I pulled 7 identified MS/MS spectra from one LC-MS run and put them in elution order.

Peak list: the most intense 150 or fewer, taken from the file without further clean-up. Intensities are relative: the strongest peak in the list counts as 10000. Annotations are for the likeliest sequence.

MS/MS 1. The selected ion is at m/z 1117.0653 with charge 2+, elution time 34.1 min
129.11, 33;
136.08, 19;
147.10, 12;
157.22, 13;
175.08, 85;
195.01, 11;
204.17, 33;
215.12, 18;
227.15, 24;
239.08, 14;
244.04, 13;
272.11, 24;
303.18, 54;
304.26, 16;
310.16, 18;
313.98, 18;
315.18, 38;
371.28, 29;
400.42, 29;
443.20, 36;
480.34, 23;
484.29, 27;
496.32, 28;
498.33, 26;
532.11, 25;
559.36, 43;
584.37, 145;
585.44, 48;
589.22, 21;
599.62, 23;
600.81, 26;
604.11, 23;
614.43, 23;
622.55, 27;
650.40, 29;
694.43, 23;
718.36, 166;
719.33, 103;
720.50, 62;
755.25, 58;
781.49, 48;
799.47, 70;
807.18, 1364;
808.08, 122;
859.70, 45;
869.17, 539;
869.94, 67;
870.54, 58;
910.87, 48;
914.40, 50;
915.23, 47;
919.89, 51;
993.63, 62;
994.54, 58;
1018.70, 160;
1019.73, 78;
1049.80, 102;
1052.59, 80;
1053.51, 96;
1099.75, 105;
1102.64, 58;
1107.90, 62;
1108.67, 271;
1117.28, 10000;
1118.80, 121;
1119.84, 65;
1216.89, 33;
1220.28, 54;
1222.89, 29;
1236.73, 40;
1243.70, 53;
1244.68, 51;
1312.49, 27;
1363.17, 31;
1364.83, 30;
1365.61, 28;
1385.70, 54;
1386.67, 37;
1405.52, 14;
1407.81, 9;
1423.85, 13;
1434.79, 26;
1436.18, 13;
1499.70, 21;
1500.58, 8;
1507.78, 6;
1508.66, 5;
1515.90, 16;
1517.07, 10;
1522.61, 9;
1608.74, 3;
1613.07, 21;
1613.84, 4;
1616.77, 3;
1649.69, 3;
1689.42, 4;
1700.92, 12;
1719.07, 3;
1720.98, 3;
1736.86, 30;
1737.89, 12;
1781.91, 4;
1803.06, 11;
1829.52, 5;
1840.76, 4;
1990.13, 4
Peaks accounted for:
* 175.08 = y1 +R
* 584.37 = y5
* 718.36 = y13^2
* 799.47 = b8
* 1736.86 = b17
* 869.17 = b17^2
* 781.49 = b8-H2O
* 129.11 = a1
* 315.18 = a3
* 585.44 = y5 iso1
* 1737.89 = b17 iso1
What it could be: {"RSVGVGNEPVGELPEESPQPR": "90%"}

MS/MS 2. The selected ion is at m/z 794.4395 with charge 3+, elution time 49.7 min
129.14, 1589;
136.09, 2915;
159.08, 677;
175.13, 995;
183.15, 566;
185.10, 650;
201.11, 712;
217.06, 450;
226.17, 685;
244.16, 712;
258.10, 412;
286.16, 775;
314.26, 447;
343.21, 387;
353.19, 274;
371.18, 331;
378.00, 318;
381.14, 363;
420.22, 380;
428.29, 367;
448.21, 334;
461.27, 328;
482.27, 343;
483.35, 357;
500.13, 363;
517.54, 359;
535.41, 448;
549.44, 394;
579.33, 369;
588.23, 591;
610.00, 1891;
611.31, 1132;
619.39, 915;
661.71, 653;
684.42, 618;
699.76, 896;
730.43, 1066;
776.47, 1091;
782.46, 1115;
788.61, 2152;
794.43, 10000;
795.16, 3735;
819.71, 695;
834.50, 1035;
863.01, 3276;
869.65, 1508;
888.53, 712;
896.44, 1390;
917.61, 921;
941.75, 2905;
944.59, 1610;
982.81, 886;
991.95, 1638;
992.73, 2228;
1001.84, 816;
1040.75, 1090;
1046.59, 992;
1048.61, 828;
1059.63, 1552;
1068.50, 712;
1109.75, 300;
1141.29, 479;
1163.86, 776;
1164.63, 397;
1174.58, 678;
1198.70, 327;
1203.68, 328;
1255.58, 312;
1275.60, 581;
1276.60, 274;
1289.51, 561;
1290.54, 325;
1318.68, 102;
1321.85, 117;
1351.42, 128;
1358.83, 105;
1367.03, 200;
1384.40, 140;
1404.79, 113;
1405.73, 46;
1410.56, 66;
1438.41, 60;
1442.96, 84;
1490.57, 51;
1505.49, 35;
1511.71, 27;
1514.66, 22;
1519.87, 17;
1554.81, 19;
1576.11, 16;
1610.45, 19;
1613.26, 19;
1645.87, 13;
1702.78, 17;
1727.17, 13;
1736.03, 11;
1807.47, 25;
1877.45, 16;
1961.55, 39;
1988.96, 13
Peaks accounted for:
* 175.13 = y1 +R
* 428.29 = y8^2
* 869.65 = y16^2
* 991.95 = y19^2 +TGS
* 661.71 = y19^3
* 1048.61 = y20^2 +L
* 699.76 = y20^3
* 286.16 = b3 +EGV
* 1255.58 = b12
* 1384.40 = b13 +E
* 483.35 = y4-NH3
* 381.14 = b4-H2O
* 159.08 = a2
* 258.10 = a3
* 619.39 = b12-H2O^2 or y12-H2O^2
* 941.75 = y18^2 or b19^2
* 788.61 = precursor-H2O^3
What it could be: {"EGVLTGSPEQKEEAAKGLGLVIR": "90%"}

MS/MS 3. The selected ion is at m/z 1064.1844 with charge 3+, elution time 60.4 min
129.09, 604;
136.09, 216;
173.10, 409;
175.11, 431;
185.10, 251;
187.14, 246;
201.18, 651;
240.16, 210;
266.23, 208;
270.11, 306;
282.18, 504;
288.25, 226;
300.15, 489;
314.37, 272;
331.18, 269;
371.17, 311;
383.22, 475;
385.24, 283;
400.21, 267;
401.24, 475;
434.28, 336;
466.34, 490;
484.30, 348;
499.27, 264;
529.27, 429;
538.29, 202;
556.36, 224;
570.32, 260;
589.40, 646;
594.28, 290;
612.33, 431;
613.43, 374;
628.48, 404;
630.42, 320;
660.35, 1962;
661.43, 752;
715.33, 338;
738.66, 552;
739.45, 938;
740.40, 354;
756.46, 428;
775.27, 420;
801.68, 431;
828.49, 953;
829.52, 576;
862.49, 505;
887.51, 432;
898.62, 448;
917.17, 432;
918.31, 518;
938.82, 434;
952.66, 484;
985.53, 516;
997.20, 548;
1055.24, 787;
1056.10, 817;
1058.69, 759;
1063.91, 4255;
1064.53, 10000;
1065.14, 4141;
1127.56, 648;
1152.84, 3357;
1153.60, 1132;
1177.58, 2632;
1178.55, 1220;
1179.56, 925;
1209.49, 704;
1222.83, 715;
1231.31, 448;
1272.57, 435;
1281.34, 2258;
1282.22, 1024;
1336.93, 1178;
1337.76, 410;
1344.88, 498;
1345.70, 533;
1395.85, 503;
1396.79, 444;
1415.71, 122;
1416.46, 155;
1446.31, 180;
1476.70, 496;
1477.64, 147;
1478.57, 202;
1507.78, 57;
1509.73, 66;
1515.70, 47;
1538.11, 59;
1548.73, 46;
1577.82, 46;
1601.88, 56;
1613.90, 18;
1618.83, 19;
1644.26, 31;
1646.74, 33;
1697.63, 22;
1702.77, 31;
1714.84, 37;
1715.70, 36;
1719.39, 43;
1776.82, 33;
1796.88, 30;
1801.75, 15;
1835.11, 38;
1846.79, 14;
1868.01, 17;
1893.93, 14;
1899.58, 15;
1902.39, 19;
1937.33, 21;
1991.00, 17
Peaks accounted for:
* 434.28 = y4
* 660.35 = y6 +PE
* 775.27 = y7 +D
* 862.49 = y8 +S
* 1177.58 = y11 +PAF
* 589.40 = y11^2
* 1476.70 = y14 +PSD
* 952.66 = y18^2
* 1991.00 = y19 +S
* 1152.84 = y22^2 +PDT
* 1209.49 = y23^2 +L
* 1281.34 = y25^2 +GS
* 1395.85 = y27^2 +TQ
* 1446.31 = y28^2 +T
* 300.15 = b3 +LSV
* 401.24 = b4 +T
* 630.42 = b6 +TQ
* 887.51 = b9 +GSL
* 1415.71 = b14
* 1601.88 = b16 +GE
* 801.68 = b16^2
* 1714.84 = b17 +L
* 1056.10 = b21^2
* 129.09 = y1-H2O
* 383.22 = b4-H2O
* 484.30 = b5-H2O
* 612.33 = b6-H2O
* 756.46 = b8-H2O
* 173.10 = a2
* 661.43 = y6 iso1
* 1178.55 = y11 iso1
* 1477.64 = y14 iso1
* 1715.70 = b17 iso1
What it could be: {"LSVTTQGSLPDTSKGELPSDPAFSDPESEAK": "99%"}

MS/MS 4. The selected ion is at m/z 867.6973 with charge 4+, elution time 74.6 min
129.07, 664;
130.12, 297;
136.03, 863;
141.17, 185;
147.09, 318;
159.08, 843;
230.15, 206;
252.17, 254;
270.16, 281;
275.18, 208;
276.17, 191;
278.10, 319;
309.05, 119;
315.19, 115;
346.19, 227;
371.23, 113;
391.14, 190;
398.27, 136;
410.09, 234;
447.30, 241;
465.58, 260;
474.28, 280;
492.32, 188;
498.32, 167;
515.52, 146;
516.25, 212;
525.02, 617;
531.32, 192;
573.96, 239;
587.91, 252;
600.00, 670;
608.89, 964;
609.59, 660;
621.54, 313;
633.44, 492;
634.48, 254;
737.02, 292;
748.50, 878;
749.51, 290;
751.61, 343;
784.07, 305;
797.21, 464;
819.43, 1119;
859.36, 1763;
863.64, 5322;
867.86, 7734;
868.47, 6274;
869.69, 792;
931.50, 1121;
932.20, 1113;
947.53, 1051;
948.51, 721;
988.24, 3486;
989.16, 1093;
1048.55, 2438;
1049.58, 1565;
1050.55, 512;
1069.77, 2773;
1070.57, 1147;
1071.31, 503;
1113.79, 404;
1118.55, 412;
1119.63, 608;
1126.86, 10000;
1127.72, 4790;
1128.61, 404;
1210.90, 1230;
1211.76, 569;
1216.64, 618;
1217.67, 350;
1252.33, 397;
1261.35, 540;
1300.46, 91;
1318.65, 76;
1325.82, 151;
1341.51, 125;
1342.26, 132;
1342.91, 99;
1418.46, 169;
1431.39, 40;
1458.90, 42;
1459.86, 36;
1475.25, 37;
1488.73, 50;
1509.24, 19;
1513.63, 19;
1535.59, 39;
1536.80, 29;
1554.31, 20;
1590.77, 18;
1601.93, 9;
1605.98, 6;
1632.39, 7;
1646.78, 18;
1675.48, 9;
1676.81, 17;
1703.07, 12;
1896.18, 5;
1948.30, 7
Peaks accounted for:
* 147.09 = y1 +K
* 275.18 = y2 +K
* 346.19 = y3 +A
* 447.30 = y4 +T
* 633.44 = y5 +W
* 748.50 = y6 +D
* 819.43 = y7 +A
* 947.53 = y8 +Q
* 474.28 = y8^2
* 1048.55 = y9 +T
* 525.02 = y9^2
* 1119.63 = y10 +A
* 1216.64 = y11 +P
* 608.89 = y11^2
* 516.25 = b5
* 587.91 = b10^2
* 931.50 = b16^2
* 988.24 = b17^2 +I
* 1069.77 = b18^2 +Y
* 1126.86 = b19^2 +N
* 1210.90 = b21^2 +PA
* 1261.35 = b22^2 +T
* 129.07 = y1-H2O
* 1252.33 = b22-H2O^2
* 136.03 = imm Y
* 634.48 = y5 iso1
* 749.51 = y6 iso1
* 948.51 = y8 iso1
* 1049.58 = y9 iso1
* 1217.67 = y11 iso1
What it could be: {"TGLEDPERYLFVDRAVIYNPATQADWTAKK": "99%"}

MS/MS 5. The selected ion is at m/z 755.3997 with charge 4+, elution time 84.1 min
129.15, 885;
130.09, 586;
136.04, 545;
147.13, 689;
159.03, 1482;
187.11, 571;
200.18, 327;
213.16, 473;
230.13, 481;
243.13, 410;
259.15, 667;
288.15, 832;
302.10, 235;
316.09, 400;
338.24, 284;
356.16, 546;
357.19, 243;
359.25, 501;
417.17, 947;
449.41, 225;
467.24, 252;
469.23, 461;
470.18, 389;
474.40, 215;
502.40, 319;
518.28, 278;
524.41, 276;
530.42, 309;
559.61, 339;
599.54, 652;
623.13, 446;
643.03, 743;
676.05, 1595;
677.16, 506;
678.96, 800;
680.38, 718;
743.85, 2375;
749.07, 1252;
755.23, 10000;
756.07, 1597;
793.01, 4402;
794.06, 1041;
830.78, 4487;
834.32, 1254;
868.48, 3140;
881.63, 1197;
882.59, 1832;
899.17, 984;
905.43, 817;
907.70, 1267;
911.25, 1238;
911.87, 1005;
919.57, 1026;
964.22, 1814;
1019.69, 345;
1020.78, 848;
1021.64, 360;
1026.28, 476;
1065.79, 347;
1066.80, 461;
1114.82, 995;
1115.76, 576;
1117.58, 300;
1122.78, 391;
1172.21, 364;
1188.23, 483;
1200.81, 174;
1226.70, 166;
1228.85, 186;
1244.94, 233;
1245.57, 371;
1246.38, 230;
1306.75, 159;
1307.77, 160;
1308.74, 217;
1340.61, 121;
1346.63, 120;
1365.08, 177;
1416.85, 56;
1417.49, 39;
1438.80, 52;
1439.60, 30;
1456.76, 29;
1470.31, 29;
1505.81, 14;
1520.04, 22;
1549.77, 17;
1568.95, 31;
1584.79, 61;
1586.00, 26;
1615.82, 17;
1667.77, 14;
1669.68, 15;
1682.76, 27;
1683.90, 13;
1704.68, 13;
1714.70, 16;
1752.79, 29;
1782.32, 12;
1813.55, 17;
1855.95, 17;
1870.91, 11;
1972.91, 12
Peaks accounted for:
* 147.13 = y1 +K
* 359.25 = y3 +LV
* 474.40 = y4 +D
* 302.10 = y5^2 +E
* 1200.81 = y11
* 793.01 = y15^2
* 907.70 = y17^2 +TK
* 964.22 = y18^2 +I
* 1020.78 = y19^2 +L
* 1114.82 = y21^2 +GM
* 1188.23 = y22^2 +F
* 1245.57 = y23^2 +N
* 830.78 = y23^3
* 868.48 = y24^3 +I
* 911.25 = y25^3 +E
* 159.03 = b2 +TG
* 288.15 = b3 +E
* 417.17 = b4 +E
* 530.42 = b5 +I
* 1306.75 = b12
* 129.15 = y1-H2O
* 502.40 = a5
* 1307.77 = b12 iso1
What it could be: {"TGEEINFGMLITKPASEGATLRVEDLVK": "99%"}

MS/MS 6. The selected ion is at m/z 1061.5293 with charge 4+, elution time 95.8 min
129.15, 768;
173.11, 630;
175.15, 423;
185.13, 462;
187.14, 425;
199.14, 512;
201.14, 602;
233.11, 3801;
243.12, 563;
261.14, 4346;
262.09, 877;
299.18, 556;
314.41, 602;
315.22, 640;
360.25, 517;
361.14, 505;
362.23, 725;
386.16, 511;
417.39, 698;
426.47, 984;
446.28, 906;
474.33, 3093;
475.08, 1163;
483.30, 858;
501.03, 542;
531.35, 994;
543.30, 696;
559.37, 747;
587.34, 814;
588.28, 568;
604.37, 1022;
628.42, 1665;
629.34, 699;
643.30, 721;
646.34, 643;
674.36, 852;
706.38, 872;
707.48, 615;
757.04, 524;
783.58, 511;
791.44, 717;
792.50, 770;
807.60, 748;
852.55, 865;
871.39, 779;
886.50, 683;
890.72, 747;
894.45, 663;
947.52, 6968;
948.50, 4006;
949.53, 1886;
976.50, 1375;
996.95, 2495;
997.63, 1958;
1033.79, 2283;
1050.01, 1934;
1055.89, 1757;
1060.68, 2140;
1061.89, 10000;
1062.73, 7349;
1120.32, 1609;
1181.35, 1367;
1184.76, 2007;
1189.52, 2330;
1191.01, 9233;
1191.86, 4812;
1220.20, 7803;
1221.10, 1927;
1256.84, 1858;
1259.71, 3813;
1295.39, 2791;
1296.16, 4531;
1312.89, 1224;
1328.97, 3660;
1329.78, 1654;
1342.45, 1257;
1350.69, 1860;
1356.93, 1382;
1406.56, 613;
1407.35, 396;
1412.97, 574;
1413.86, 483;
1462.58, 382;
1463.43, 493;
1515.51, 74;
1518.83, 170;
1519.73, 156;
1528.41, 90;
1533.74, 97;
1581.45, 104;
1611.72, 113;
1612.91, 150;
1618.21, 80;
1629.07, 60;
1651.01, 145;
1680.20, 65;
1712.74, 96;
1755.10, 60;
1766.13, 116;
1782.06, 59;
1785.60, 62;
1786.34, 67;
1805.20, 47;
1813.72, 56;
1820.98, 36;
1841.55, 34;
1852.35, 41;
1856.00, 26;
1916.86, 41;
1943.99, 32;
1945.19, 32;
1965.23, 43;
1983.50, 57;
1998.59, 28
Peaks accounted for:
* 362.23 = y3 +TNK
* 604.37 = y5 +NK
* 947.52 = y8 +PMD
* 1189.52 = y10 +EL
* 1191.01 = y31^3
* 1295.39 = y35^3
* 360.25 = b3 +IFV
* 417.39 = b4 +G
* 474.33 = b5 +G
* 587.34 = b6 +L
* 674.36 = b7 +S
* 886.50 = b9 +PD
* 129.15 = y1-H2O
* 233.11 = a2
* 446.28 = a5
* 559.37 = a6
* 646.34 = a7
* 261.14 = y2 or b2
* 948.50 = y8 iso1
What it could be: {"IFVGGLSPDTPEEKIREYFGGFGEVESIELPMDNKTNK": "90%"}

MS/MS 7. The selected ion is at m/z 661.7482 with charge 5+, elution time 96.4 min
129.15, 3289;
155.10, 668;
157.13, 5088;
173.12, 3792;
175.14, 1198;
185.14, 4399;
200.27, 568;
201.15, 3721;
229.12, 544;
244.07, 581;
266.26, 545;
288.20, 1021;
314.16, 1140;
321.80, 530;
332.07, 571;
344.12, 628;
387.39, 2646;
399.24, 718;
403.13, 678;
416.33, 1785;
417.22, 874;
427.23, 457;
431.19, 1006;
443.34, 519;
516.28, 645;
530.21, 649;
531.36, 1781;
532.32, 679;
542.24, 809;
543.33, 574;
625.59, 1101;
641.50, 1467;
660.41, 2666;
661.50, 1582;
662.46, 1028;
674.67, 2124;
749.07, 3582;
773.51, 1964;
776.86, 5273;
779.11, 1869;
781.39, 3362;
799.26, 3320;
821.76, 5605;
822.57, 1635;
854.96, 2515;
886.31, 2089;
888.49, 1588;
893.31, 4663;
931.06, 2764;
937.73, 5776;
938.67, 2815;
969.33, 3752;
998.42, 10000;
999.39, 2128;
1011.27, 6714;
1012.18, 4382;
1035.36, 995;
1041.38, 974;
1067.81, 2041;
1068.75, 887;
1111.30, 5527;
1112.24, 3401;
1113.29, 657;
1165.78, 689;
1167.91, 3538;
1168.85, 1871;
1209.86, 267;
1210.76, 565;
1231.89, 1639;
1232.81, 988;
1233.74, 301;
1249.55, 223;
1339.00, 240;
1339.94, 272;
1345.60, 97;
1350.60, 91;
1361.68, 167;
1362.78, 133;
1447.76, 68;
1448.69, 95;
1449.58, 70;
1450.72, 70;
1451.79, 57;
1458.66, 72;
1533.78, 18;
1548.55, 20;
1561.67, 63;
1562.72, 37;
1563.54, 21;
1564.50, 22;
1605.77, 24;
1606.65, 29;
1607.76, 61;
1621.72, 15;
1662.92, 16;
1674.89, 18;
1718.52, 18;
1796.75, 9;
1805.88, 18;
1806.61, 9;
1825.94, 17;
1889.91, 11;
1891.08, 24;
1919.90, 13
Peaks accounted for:
* 175.14 = y1 +R
* 288.20 = y2 +I
* 416.33 = y3 +K
* 531.36 = y4 +D
* 266.26 = y4^2
* 773.51 = y6 +LE
* 387.39 = y6^2
* 888.49 = y7 +D
* 886.31 = y14^2
* 937.73 = y15^2 +C
* 625.59 = y15^3
* 1011.27 = y16^2 +F
* 674.67 = y16^3
* 1067.81 = y17^2 +I
* 1111.30 = y18^2 +S
* 1167.91 = y19^2 +L
* 779.11 = y19^3
* 1231.89 = y20^2 +K
* 1339.00 = y22^2 +DV
* 969.33 = y24^3 +DI
* 185.14 = b2 +IA
* 314.16 = b3 +E
* 201.15 = b4^2 +S
* 516.28 = b5 +D
* 399.24 = y3-NH3
* 157.13 = a2 or y1-H2O
* 821.76 = y20^3 or y13^2
* 532.32 = y4 iso1
What it could be: {"IAESDIDVKLSIFCEQDRILQDLEDKIR": "99%"}

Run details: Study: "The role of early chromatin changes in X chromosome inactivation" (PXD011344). The material is from Mus musculus. Nuclear extracts, anti-FLAG M2 magnetic bead IP, on-bead trypsin/LysC digestion, C18 StageTip desalting; nano-LC on 50 cm C18 column, 100 min gradient, Orbitrap Fusion with HCD fragmentation and ion trap MS2; label-free quantification. Sample details: strain: TX1072 female embryonic stem cell line or derived clone; material: embryonic stem cell nuclear extract; extract: anti-FLAG immunoprecipitation, on-bead digest. The proteins underwent trypsin digestion. MS instrument: Orbitrap Fusion | fragmentation: HCD. Fragment masses are of low resolution, good to about 0.5 m/z.